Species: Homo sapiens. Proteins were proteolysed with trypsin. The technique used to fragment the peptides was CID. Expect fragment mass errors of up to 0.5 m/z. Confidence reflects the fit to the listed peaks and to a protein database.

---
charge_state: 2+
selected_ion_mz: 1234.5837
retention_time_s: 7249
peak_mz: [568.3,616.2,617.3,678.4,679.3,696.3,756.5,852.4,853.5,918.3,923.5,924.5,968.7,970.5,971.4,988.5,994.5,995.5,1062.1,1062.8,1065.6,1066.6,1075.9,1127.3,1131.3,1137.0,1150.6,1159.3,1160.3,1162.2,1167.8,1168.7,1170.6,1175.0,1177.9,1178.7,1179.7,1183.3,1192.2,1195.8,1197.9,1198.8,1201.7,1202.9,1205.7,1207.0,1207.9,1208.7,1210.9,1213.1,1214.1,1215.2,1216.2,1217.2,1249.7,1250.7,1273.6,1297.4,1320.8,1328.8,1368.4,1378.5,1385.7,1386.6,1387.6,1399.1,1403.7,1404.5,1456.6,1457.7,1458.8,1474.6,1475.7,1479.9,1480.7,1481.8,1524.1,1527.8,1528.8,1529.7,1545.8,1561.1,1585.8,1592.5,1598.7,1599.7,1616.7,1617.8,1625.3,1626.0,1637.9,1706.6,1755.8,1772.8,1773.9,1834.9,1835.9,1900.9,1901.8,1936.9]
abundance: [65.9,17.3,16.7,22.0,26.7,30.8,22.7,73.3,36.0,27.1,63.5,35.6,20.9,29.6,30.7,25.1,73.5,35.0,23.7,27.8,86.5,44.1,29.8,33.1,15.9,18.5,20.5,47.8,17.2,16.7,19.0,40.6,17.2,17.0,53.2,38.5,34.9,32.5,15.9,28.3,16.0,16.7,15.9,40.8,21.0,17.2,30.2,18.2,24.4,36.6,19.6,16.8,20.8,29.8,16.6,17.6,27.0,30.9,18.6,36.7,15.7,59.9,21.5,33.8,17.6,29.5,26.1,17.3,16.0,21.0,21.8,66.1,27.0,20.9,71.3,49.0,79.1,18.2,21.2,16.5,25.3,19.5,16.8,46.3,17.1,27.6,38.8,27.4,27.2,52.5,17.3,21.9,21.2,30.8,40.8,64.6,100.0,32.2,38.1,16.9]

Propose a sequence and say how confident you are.
* NTGMETPTGVC[Carbamidomethyl]AALAAAGVQPHSLD	99%

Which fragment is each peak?
y5+ 568.3
b6-H2O+ 616.2
y6-H2O+ 678.4
y6-NH3+ 679.3
y6+ 696.3
y8+ 852.4
y8+ isotope 853.5
y9+ 923.5
y9+ isotope 924.5
y20++ 968.7
b10-H2O+ 970.5
b10+ 988.5
y10+ 994.5
y10+ isotope 995.5
y11+ 1065.6
y11+ isotope 1066.6
y23++ 1127.3
y24++ 1177.9
y12+ 1178.7
y12+ isotope 1179.7
y13+ 1249.7
b13-NH3+ 1273.6
y14+ 1320.8
b14-H2O+ 1385.7
b14+ 1403.7
b14+ isotope 1404.5
b15-H2O+ 1456.6
b15-NH3+ 1457.7
b15-NH3+ isotope 1458.8
b15+ 1474.6
b15+ isotope 1475.7
y15+ 1480.7
y15+ isotope 1481.8
b16-H2O+ 1527.8
b16-NH3+ 1528.8
b16-NH3+ isotope 1529.7
b16+ 1545.8
b17-H2O+ 1598.7
b17-NH3+ 1599.7
b17+ 1616.7
b17+ isotope 1617.8
b19-NH3+ 1755.8
b19+ 1772.8
b19+ isotope 1773.9
y19+ 1834.9
b20+ 1900.9
b20+ isotope 1901.8